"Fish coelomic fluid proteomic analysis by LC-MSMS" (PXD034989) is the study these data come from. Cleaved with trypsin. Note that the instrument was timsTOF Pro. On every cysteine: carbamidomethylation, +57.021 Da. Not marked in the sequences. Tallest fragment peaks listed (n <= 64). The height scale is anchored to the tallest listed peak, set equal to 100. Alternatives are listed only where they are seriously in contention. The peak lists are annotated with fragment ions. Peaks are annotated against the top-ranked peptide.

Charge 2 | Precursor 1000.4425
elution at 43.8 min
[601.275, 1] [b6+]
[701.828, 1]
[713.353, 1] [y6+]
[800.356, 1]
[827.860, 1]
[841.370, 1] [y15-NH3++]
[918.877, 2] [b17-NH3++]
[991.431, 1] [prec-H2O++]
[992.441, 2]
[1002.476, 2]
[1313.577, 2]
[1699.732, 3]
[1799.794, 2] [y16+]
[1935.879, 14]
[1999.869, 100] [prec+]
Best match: AETGLESFTM(ox)GM(ox)NHLSDK
Assignment confidence: 0.60